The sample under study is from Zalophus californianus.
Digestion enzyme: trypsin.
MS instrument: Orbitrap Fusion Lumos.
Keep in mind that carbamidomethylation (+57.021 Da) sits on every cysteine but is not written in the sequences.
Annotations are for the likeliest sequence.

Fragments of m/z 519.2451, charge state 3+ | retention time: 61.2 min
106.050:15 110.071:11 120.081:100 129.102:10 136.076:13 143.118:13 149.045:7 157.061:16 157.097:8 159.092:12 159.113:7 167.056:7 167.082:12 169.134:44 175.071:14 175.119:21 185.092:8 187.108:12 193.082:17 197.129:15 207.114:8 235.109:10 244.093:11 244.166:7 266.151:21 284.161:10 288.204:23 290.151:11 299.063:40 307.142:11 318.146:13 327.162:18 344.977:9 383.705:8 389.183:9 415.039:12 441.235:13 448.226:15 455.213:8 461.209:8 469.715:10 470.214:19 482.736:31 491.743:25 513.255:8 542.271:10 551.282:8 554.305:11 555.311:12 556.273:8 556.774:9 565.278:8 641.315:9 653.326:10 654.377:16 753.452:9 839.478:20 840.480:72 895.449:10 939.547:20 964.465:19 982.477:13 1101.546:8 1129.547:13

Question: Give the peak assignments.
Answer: y1 = 106.050 | y2 = 193.082 | b3 = 441.235 | b5++ = 327.162 | b6++ = 383.705 | b7 = 895.449 | b7++ = 448.226 | b8 = 982.477 | b8++ = 491.743 | b9 = 1129.547 | b9++ = 565.278 | y2-H2O = 175.071 | b8-H2O = 964.465 | b8-H2O++ = 482.736 | b9-H2O++ = 556.273 | a9 = 1101.546 | int(PDLE) = 455.213 | imm(H) = 110.071 | imm(F) = 120.081 | b9-H2O++ iso1 = 556.774

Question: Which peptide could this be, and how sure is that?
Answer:
1) FRHPDLESFFSSS | 99%